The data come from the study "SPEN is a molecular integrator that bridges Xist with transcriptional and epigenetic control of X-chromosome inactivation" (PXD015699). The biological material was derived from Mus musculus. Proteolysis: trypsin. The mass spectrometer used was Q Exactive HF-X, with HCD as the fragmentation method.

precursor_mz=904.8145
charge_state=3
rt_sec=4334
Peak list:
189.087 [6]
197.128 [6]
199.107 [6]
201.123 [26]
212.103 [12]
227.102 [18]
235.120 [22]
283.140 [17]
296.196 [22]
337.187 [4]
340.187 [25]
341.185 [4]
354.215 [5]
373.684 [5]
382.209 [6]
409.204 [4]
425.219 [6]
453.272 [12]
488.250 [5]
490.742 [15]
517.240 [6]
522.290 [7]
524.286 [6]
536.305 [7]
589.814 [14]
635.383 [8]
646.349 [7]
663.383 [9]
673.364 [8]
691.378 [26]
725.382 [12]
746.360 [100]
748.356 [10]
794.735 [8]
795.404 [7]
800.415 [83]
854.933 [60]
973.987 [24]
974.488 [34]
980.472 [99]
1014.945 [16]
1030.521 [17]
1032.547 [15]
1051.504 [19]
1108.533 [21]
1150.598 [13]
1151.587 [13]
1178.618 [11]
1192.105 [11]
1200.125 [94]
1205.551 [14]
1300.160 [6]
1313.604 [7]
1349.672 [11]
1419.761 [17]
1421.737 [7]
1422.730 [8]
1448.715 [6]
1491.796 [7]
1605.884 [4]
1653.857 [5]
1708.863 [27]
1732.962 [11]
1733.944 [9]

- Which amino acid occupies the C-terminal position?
  The residue is arginine (R).

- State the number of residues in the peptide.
  A total of 24 residues.

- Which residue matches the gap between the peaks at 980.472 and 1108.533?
  The two peaks differ by 128.061; this matches glutamine (Q), residue mass 128.059.

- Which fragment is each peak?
  internal PE-CO at 199.107; b2 at 201.123; internal PE at 227.102; internal HP at 235.120; b3-H2O at 296.196; internal IPE at 340.187; y7++ at 373.684; internal IPEL at 453.272; internal PYVQ at 488.250; y9++ at 490.742; b5-H2O at 522.290; b6-H2O at 635.383; internal PELLTH at 691.378; y7 at 746.360; y21+++ at 800.415; y15++ at 854.933; y17++ at 973.987; y17++ 13C at 974.488; y9 at 980.472; y18++ at 1030.521; y10 at 1108.533; y20++ at 1151.587; y21++ at 1200.125; y23++ at 1300.160; y12 at 1349.672; b13 at 1491.796; y15 at 1708.863; b15 at 1732.962

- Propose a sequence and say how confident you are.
  #1 ISIPELLTHPYVQIQPHPGSQMAR, 0.99